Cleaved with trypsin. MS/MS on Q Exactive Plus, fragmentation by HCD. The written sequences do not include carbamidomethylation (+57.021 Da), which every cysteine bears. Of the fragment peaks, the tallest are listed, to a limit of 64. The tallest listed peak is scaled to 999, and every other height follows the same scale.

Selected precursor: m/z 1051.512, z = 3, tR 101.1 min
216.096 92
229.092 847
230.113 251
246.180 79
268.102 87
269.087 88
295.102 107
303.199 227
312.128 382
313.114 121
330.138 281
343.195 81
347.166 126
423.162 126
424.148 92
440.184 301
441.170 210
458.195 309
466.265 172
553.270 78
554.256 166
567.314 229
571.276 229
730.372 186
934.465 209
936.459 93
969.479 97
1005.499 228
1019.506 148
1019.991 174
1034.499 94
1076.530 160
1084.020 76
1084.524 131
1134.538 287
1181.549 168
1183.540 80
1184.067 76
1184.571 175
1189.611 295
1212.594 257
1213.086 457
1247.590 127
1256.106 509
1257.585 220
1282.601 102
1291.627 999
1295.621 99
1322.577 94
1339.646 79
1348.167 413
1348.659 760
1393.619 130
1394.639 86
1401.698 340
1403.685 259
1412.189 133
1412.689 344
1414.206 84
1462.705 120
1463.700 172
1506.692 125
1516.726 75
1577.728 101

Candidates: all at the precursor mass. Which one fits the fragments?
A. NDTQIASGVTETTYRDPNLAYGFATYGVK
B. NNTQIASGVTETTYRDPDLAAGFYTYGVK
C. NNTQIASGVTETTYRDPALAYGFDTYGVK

NNTQIASGVTETTYRDPDLAAGFYTYGVK, labeled B.

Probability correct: 99%
What each peak is: 216.096 internal NT, 229.092 b2, 230.113 internal TQ, 246.180 y2, 303.199 y3, 312.128 b3-H2O, 313.114 b3-NH3, 330.138 b3, 343.195 internal TQI, 440.184 b4-H2O, 441.170 b4-NH3, 458.195 b4, 466.265 y4, 553.270 b5-H2O, 554.256 b5-NH3, 567.314 y5, 571.276 b5, 730.372 y6, 934.465 y8, 969.479 b10-NH3, 1005.499 y9, 1019.506 y18^2+, 1076.530 y10, 1084.020 y19^2+, 1084.524 y19^2+ M+1, 1134.538 y20^2+, 1184.067 y21^2+, 1184.571 y21^2+ M+1, 1189.611 y11, 1212.594 y22^2+, 1213.086 y22^2+ M+1, 1247.590 y23-NH3^2+, 1256.106 y23^2+, 1282.601 y24-H2O^2+, 1291.627 y24^2+, 1339.646 y25-NH3^2+, 1348.167 y25^2+, 1348.659 y25^2+ M+1, 1401.698 y13, 1403.685 y26-NH3^2+, 1412.189 y26^2+, 1412.689 y26^2+ M+1, 1462.705 y27^2+, 1516.726 y14